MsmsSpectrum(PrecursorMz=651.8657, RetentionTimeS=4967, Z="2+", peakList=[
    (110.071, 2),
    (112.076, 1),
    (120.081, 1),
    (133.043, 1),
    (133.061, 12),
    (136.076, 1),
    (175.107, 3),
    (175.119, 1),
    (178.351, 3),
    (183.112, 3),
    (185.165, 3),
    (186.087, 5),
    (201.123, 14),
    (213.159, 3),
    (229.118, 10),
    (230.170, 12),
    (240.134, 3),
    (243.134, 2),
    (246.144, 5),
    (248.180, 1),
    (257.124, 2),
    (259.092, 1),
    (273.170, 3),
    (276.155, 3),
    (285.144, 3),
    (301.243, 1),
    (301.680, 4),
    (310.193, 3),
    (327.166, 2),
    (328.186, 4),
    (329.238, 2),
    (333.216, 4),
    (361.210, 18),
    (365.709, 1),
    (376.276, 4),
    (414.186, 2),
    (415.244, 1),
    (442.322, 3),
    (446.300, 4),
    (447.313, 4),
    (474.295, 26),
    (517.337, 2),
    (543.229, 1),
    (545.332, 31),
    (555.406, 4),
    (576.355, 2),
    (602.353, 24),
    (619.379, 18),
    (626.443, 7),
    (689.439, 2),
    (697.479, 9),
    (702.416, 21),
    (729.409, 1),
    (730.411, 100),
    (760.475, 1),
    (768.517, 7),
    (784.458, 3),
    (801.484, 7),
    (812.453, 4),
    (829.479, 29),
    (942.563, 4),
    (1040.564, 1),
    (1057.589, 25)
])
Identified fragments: 133.061 -> y1 +N, 246.144 -> y2 +I, 361.210 -> b1 +[TMT6plex]-M, 474.295 -> b2 +I, 545.332 -> b3 +A, 602.353 -> b4 +G, 730.411 -> b5 +Q, 829.479 -> b6 +V, 942.563 -> b7 +L, 1057.589 -> b8 +D, 229.118 -> y2-NH3, 812.453 -> b6-NH3, 1040.564 -> b8-NH3, 333.216 -> a1, 446.300 -> a2, 517.337 -> a3, 702.416 -> a5, 801.484 -> a6, 185.165 -> internal-VL-CO, 186.087 -> internal-GQ, 213.159 -> internal-VL, 257.124 -> internal-AGQ, 328.186 -> internal-VLD, 230.170 -> cleaved tag
Candidate peptides:
  [TMT6plex]-MIAGQVLDIN - almost certain
Molecular formula: C54[13C]4H100N13[15N]O17S
Theoretical neutral mass: 1301.7216 Da
Bond coverage: 9 of 9
Observed mass: 1301.717 Da
Specificity: one end was not made by the enzyme
Residues the ladder does not order: none

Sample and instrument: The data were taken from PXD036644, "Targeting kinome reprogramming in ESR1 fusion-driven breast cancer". Species listed for the study: Homo sapiens and Mus musculus. Experimental condition: material: patient-derived xenograft tumor; clinical group: ER-positive breast cancer; fraction: 04. enzyme=trypsin. The fragmentation method was HCD, and the measurements were made on LTQ Orbitrap.